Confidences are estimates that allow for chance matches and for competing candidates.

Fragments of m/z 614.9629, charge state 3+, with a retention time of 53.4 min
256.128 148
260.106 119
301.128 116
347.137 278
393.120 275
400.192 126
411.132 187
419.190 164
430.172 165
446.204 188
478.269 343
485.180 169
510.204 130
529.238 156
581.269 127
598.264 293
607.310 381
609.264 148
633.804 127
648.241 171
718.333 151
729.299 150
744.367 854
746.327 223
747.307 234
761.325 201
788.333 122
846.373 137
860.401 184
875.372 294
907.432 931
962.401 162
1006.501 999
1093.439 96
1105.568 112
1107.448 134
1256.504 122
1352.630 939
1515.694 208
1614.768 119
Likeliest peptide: EVVYSC[Carbamidomethyl]VVYHESMIK
Estimated confidence: firm, 99%
Alternatives: nothing close
Monoisotopic mass: 1841.8692 Da | Matched intensity: 65% | Stretches of unproven order: E1-V2, S5-C6, S12-K15
Identified fragments:
mz,ion
478.269,y4
607.310,y5
744.367,y6
907.432,y7
1006.501,y8
1105.568,y9
1352.630,y11
1515.694,y12
1614.768,y13
260.106,internal C[Carbamidomethyl]V
301.128,internal YH
347.137,internal SC[Carbamidomethyl]V
393.120,internal YSC[Carbamidomethyl]-H2O
411.132,internal YSC[Carbamidomethyl]
430.172,internal YHE
446.204,internal SC[Carbamidomethyl]VV
485.180,internal HESM
510.204,internal VYSC[Carbamidomethyl]
529.238,internal VYHE

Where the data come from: Proteolysis was carried out with trypsin. Spectra from timsTOF Pro.